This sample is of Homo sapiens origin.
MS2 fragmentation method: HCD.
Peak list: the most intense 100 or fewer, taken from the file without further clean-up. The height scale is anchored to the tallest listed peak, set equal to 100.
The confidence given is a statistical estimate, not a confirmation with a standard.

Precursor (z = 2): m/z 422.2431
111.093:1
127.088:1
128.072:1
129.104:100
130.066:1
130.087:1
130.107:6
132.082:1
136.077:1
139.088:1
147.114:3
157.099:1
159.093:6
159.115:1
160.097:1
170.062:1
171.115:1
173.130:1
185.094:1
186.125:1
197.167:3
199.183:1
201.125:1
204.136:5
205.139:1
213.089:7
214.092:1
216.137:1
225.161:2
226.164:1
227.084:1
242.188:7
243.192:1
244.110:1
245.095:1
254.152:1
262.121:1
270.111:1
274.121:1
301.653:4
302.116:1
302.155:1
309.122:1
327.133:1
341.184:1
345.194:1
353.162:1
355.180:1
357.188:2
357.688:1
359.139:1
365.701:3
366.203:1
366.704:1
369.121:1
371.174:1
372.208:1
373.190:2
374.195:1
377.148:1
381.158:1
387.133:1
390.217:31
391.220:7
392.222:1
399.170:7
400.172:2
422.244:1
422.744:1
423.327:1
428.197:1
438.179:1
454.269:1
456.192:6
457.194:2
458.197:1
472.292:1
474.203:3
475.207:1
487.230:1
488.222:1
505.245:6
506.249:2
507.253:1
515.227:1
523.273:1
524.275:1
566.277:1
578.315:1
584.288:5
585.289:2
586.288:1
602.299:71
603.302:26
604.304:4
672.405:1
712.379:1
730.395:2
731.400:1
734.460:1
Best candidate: LKPDWGK
Est. probability: 99%
Mods: none
Share of listed intensity explained: 93%
Taxon: Homo sapiens
Observed mass: 842.472 Da
Peaks accounted for: 147.11 is y1 +K, 204.14 is y2 +G, 390.22 is y3 +W, 505.25 is y4 +D, 602.30 is y5 +P, 301.65 is y5^2, 730.40 is y6 +K, 365.70 is y6^2, 242.19 is b2 +LK, 454.27 is b4 +PD, 129.10 is y1-H2O, 130.09 is y1-NH3, 186.13 is y2-H2O, 372.21 is y3-H2O, 373.19 is y3-NH3, 487.23 is y4-H2O, 488.22 is y4-NH3, 584.29 is y5-H2O, 712.38 is y6-H2O, 357.19 is y6-NH3^2, 225.16 is b2-NH3, 422.24 is precursor^2, 185.09 is int(PD-CO), 213.09 is int(PD), 244.11 is int(WG), 274.12 is int(DW-CO), 302.12 is int(DW), 341.18 is int(KPD), 359.14 is int(DWG), 399.17 is int(PDW), 456.19 is int(PDWG), 159.09 is imm(W), 130.11 is y1-H2O 13C, 160.10 is imm(W) 13C, 205.14 is y2 13C, 214.09 is int(PD) 13C, 226.16 is b2-NH3 13C, 243.19 is b2 13C, 302.16 is y5^2 13C, 357.69 is y6-NH3^2 13C, 366.20 is y6^2 13C, 366.70 is y6^2 13C2, 374.20 is y3-NH3 13C, 391.22 is y3 13C, 392.22 is y3 13C2, 400.17 is int(PDW) 13C, 422.74 is precursor^2 13C, 457.19 is int(PDWG) 13C, 458.20 is int(PDWG) 13C2, 506.25 is y4 13C, 507.25 is y4 13C2, 585.29 is y5-H2O 13C, 586.29 is y5-H2O 13C2, 603.30 is y5 13C, 604.30 is y5 13C2, 731.40 is y6 13C